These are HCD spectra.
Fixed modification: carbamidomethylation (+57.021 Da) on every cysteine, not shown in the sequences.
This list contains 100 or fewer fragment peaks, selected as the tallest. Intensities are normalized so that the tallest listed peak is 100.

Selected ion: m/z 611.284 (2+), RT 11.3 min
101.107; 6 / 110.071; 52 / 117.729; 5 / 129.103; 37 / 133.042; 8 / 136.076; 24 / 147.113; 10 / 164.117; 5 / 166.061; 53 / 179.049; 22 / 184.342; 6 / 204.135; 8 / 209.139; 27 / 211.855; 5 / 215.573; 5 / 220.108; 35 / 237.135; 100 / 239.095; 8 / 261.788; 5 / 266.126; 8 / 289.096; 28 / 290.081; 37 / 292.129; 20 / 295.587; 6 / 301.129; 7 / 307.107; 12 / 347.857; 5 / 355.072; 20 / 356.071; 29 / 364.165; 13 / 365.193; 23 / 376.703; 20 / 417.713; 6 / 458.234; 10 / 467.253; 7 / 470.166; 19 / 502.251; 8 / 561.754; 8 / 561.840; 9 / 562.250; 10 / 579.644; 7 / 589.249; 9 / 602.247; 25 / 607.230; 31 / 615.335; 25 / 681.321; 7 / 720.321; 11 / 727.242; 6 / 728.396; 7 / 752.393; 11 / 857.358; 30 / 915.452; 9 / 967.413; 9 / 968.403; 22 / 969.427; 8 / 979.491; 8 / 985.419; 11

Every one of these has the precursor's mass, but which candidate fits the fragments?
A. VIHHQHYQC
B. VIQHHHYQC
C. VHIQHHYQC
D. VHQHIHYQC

Selected: D, VHQHIHYQC. Counting the matched b and y ions gives 10 for A, 10 for B, 12 for C and 16 for D.

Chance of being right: 99%
What each peak is:
y1 +C	179.049
y2 +Q	307.107
y3 +Y	470.166
y4 +H	607.230
y5 +I	720.321
y6 +H	857.358
y7 +Q	985.419
y8(2+) +H	561.754
b2 +VH	237.135
b3 +Q	365.193
b4 +H	502.251
b5 +I	615.335
b6 +H	752.393
b6(2+)	376.703
b7 +Y	915.452
b7(2+)	458.234
y2-H2O	289.096
y2-NH3	290.081
y7-NH3	968.403
a2	209.139
int HQ	266.126
int YQ	292.129
int HY	301.129
imm H	110.071
imm C(cam)	133.042
imm Y	136.076